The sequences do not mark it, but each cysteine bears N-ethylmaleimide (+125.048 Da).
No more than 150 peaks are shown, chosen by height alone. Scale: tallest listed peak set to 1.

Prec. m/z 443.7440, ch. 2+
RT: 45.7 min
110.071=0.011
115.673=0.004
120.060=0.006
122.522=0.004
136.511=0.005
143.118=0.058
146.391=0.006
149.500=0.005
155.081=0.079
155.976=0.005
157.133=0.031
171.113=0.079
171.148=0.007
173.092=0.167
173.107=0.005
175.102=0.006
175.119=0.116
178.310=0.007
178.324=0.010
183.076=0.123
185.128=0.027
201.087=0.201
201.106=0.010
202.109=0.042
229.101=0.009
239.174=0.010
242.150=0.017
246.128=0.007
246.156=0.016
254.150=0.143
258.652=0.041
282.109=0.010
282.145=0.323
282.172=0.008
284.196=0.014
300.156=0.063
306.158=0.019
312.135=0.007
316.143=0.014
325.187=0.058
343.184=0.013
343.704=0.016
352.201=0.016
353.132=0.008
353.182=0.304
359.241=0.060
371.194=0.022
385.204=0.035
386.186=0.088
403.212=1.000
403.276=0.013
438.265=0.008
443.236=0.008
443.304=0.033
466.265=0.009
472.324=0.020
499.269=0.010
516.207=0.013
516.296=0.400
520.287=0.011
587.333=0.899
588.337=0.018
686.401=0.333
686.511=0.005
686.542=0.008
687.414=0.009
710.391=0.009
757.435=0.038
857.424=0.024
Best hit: EAVALPMR, firm, 99%
Calculated mass: 885.4742 Da | Precursor error: -0.9 ppm | Explained intensity: 86% | Bond coverage: 7 of 7 | Measured neutral mass: 885.473 Da
Identified fragments: y1 175.119, y2 306.158, y3 403.212, y4 516.296, y4++ 258.652, y5 587.333, y6 686.401, y6++ 343.704, y7 757.435, b2 201.087, b3 300.156, b4 371.194, y3-H2O 385.204, y3-NH3 386.186, y4-NH3 499.269, b2-H2O 183.076, b3-H2O 282.145, b4-H2O 353.182, b5-H2O 466.265, a2 173.092, internal AV-CO 143.118, internal AL-CO 157.133, internal AV 171.113, internal AL 185.128, internal PM-CO 201.106, internal PM 229.101, internal AVA 242.150, internal VAL 284.196, y5 13C 588.337

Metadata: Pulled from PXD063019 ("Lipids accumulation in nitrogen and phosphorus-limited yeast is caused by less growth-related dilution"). Species in the dataset: Yarrowia lipolytica and Rhodotorula toruloides. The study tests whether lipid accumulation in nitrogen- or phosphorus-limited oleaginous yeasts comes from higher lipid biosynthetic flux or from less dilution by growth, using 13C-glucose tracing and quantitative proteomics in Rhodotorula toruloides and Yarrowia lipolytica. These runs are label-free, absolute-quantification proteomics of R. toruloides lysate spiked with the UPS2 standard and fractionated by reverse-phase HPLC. The sample: strain: IFO0880; material: cells; method: label-free data-dependent acquisition, Orbitrap Fusion Lumos. Proteolysis: trypsin. Note that fragmentation was by HCD.